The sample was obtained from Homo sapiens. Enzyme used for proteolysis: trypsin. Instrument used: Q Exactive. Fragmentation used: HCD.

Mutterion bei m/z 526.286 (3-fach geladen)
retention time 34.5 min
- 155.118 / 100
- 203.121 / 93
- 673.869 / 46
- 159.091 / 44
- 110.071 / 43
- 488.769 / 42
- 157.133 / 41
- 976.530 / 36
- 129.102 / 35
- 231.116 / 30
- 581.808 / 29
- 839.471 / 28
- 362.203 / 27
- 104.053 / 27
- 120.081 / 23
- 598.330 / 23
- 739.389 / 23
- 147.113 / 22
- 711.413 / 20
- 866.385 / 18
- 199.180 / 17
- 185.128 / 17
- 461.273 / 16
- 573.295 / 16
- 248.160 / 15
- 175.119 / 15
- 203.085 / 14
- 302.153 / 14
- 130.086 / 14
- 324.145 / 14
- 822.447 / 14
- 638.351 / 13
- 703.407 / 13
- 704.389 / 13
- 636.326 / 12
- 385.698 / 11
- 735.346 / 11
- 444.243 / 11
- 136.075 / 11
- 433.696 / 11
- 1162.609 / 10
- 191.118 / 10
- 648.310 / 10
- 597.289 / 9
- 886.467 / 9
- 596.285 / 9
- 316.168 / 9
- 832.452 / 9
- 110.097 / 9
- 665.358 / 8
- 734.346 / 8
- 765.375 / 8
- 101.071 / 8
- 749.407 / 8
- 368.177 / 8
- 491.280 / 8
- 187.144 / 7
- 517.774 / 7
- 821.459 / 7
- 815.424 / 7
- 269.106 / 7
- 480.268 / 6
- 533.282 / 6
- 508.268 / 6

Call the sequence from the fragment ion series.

Converting the precursor at m/z 526.286 (3+) to neutral mass gives 1575.836 Da.

Starting from water plus a proton (19.018), the y series reads from the C-terminus:
y1 147.113: +128.095 = K
y2 248.160: +101.047 = T
y3 362.203: +114.043 = N
y4 461.273: +99.070 = V
y5 598.330: +137.057 = H
y6 711.413: +113.083 = L/I
y7 839.471: +128.058 = Q
y8 976.530: +137.059 = H
y9 1162.609: +186.079 = W
Intact peptide (MH+) less the final y ion: 414.23 = residues not identified by this step

Take a proton (1.007) as the start and read the b series from the N-terminus:
b2 231.116: +230.109 = possibly E + T, or M + V (order not shown)
b3 302.153: +71.037 = A

Across the two ladders, b 302.153 to the complement of y 1162.609: 113.09 = L/I

These singly charged ions give only part of the sequence: <gap 230.109>ALWHQLHVNTK. Mass does not tell L from I, so L stands for either.

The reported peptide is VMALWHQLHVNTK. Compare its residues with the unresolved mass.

VM accounts for the 230.109 gap (calc. 230.109).
Total: 1575.834 Da calculated, 1575.836 Da from the precursor.

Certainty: 0.99
Ion assignments:
imm. Q	101.071
imm. M	104.053
imm. H	110.071
y(1)-18	129.102
y(1)-17	130.086
y(1)	147.113
internal AL-28	157.133
imm. W	159.091
internal AL	185.128
internal MA	203.085
a(2)	203.121
b(2)	231.116
y(2)	248.160
b(3)	302.153
internal MAL	316.168
internal WH	324.145
y(3)	362.203
y(4)-17	444.243
y(4)	461.273
y(8)^2	488.769
internal ALWH	508.268
y(9)-17^2	573.295
y(9)^2	581.808
y(5)	598.330
y(10)^2	638.351
y(11)^2	673.869
y(6)	711.413
y(12)^2	739.389
y(7)-18	821.459
y(7)-17	822.447
y(7)	839.471
y(8)	976.530
y(9)	1162.609